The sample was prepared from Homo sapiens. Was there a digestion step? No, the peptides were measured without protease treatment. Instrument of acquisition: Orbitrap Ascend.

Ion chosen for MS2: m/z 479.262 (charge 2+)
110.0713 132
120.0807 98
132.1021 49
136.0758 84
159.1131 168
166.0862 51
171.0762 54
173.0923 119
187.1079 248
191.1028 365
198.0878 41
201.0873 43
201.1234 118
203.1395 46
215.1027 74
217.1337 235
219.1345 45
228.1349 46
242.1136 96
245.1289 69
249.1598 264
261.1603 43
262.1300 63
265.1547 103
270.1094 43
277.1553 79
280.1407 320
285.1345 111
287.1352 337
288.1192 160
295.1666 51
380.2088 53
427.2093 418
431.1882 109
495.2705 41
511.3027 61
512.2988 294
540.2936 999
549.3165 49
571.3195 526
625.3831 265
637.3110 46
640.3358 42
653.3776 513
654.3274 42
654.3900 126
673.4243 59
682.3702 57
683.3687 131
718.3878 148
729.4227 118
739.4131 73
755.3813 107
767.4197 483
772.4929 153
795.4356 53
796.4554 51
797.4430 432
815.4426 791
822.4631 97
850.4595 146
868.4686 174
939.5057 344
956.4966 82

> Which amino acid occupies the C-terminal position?
Alanine, written A.

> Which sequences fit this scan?
AAHFLINTA
Reliability: confident

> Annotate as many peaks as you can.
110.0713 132 imm(H)
120.0807 98 imm(F)
132.1021 49 ?
136.0758 84 ?
159.1131 168 ?
166.0862 51 ?
171.0762 54 ?
173.0923 119 y2-18
187.1079 248 ?
191.1028 365 y2
198.0878 41 ?
201.0873 43 ?
201.1234 118 ?
203.1395 46 ?
215.1027 74 ?
217.1337 235 ?
219.1345 45 ?
228.1349 46 int(IN)
242.1136 96 ?
245.1289 69 ?
249.1598 264 ?
261.1603 43 int(FL)
262.1300 63 b3-18
265.1547 103 ?
270.1094 43 ?
277.1553 79 ?
280.1407 320 b3
285.1345 111 int(HF)
287.1352 337 y3-18
288.1192 160 y3-17
295.1666 51 ?
380.2088 53 ?
427.2093 418 b4
431.1882 109 ?
495.2705 41 ?
511.3027 61 int(HFLI)
512.2988 294 a5
540.2936 999 b5
549.3165 49 ?
571.3195 526 ?
625.3831 265 a6
637.3110 46 ?
640.3358 42 ?
653.3776 513 b6
654.3274 42 ?
654.3900 126 ?
673.4243 59 ?
682.3702 57 ?
683.3687 131 ?
718.3878 148 ?
729.4227 118 ?
739.4131 73 ?
755.3813 107 ?
767.4197 483 b7
772.4929 153 ?
795.4356 53 ?
796.4554 51 ?
797.4430 432 ?
815.4426 791 y7
822.4631 97 ?
850.4595 146 b8-18
868.4686 174 b8
939.5057 344 ?
956.4966 82 ?

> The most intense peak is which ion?
m/z 540.2936: b5, the first 5 residues (AAHFL), charge 1+.

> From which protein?
ORM1-like protein 2 (ORMDL2, Q53FV1), residues 121 to 129.

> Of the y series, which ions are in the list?
y2 and y7.

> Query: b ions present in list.
b3, b4, b5, b6, b7 and b8.